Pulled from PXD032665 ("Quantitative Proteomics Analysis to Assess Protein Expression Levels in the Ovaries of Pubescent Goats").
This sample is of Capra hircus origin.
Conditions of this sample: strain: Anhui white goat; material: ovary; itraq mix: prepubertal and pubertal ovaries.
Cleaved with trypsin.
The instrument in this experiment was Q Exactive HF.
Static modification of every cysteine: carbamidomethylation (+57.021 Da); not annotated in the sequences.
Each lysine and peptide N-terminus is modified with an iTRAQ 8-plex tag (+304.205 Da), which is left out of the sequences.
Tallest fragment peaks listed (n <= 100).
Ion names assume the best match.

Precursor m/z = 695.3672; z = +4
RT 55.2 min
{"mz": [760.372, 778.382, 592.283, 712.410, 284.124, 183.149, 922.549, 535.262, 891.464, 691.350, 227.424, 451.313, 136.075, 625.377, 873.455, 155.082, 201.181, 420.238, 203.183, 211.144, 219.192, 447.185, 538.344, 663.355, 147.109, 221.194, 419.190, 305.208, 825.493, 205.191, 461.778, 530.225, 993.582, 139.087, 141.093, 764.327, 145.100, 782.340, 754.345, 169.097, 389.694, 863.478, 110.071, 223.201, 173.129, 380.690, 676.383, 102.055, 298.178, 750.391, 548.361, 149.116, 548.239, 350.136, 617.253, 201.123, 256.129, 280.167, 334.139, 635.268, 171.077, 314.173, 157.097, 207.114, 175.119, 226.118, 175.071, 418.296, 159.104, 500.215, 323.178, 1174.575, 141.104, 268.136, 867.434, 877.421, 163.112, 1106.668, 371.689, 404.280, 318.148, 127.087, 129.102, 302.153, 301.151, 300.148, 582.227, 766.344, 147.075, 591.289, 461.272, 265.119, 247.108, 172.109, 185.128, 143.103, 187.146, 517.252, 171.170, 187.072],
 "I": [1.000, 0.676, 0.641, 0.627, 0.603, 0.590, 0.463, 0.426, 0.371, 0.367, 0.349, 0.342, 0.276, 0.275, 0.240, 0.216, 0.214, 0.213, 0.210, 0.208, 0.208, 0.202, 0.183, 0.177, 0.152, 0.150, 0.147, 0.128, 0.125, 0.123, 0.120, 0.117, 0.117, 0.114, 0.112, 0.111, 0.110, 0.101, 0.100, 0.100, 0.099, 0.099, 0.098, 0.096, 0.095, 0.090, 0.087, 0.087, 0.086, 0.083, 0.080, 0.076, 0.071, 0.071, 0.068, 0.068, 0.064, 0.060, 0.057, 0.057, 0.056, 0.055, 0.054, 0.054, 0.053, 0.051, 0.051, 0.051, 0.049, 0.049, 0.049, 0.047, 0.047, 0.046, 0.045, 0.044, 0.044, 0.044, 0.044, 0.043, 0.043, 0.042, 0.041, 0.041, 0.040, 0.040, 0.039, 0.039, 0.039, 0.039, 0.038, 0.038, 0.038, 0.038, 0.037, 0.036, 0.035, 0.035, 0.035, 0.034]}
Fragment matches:
  451.313 y1 +K
  538.344 y2 +S
  625.377 y3 +S
  712.410 y4 +S
  825.493 y5 +I
  922.549 y6 +P
  461.778 y6++
  993.582 y7 +A
  1106.668 y8 +L
  420.238 b1 +D
  535.262 b2 +D
  592.283 b3 +G
  691.350 b4 +V
  778.382 b5 +S
  891.464 b6 +I
  1174.575 b9 +PGE
  517.252 b2-H2O
  760.372 b5-H2O
  873.455 b6-H2O
  663.355 a4
  750.391 a5
  127.087 internal PG-CO
  129.102 internal GV-CO
  147.075 internal SS-CO
  155.082 internal PG
  157.097 internal GV
  169.097 internal AP
  173.129 internal SI-CO
  175.071 internal SS
  183.149 internal IP-CO
  185.128 internal LA
  201.123 internal SI
  211.144 internal IP
  284.124 internal PGE
  447.185 internal PGEY
  102.055 immonium E
  136.075 immonium Y
  305.208 intact tag
Likeliest peptide: DDGVSIPGEYTSFLAPISSSK, probability 99%
Formula: C110[13C]14H196N28[15N]2O41 | Share of listed intensity explained: 66% | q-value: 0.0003 | Protein match: Protein arginine N-methyltransferase 5 (PRMT5, A0A452EY08)